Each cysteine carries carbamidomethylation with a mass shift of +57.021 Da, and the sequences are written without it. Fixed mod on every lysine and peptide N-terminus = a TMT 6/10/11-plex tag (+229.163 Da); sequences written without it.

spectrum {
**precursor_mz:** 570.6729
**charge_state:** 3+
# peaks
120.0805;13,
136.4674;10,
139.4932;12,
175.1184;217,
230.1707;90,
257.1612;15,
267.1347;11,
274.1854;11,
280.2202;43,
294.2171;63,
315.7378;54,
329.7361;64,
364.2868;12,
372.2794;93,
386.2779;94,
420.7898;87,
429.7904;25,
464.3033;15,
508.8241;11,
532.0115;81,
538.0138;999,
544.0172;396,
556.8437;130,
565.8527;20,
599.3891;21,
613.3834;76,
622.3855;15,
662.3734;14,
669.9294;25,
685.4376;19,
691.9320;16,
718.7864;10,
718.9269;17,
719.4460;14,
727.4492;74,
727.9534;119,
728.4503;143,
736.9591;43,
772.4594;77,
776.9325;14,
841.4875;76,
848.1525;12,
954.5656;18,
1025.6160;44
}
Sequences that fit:
* KAIS(ph)SANLLVR - high, 90%
* KAISS(ph)ANLLVR - very low, 5%
Formula: C67[13C]8H135N18[15N]2O22P
Bonds covered: 8 of 10
Protein's organism: Homo sapiens
Precursor neutral mass: 1708.997 Da
Residues whose order the peaks leave open: A6-L8
Annotation (first sequence):
| m/z | ion |
|---|---|
| 175.1184 | y1 |
| 230.1707 | cleaved tag |
| 257.1612 | y2-NH3 |
| 274.1854 | y2 |
| 294.2171 | b1(2+) |
| 329.7361 | b2(2+) |
| 386.2779 | b3(2+) |
| 420.7898 | b4-H3PO4(2+) |
| 464.3033 | b5-H3PO4(2+) |
| 538.0138 | precursor-H3PO4(3+) |
| 556.8437 | b7-H3PO4(2+) |
| 613.3834 | b8-H3PO4(2+) |
| 662.3734 | b8(2+) |
| 669.9294 | b9-H3PO4(2+) |
| 685.4376 | y6 |
| 718.9269 | b9(2+) |
| 772.4594 | y7 |
| 841.4875 | y8-H3PO4 |
| 954.5656 | y9-H3PO4 |

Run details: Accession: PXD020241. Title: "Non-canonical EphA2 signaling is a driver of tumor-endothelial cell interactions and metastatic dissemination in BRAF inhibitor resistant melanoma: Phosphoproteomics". Source organism: Homo sapiens. Recorded for this sample: strain: WM164; material: melanoma cells; extract: phosphopeptides (IMAC enrichment); mixed conditions: EphA2 wild type, EphA2 S897A, EphA2 S897E; fraction: basic pH fraction 4. Mass spectrometer used: Q Exactive.